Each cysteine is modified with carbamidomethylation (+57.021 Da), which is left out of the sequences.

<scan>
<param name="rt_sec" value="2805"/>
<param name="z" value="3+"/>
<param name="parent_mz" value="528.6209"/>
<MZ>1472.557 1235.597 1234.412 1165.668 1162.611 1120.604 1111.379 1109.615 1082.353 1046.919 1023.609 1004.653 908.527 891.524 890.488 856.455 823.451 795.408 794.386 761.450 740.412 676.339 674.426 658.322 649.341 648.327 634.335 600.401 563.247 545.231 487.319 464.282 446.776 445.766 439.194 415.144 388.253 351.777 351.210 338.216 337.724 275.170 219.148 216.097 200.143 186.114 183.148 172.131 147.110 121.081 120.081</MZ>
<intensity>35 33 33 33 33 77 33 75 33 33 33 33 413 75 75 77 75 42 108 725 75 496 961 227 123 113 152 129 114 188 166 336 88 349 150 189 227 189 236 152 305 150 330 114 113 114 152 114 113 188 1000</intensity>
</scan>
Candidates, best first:
1. VFGDGSLFSPLLFGK	high
PTMs: none
Theoretical neutral mass: 1582.8395 Da
Explained intensity: 55%
Backbone bonds with an ion: 6 of 14
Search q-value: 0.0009
Species: Cucumis melo
Measured neutral mass: 1582.841 Da
Peak annotations:
* 464.282 = y4
* 674.426 = y6
* 761.450 = y7
* 908.527 = y8
* 1165.668 = y11
* 563.247 = b6
* 676.339 = b7
* 445.766 = y8-H2O²⁺
* 545.231 = b6-H2O
* 658.322 = b7-H2O
* 219.148 = a2
* 120.081 = imm(F)

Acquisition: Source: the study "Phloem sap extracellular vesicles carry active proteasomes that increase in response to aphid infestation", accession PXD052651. The sample material stems from Cucumis melo var. momordica. The sample: material: phloem sap extracellular vesicles. The protease used was trypsin. Recorded on TripleTOF 5600.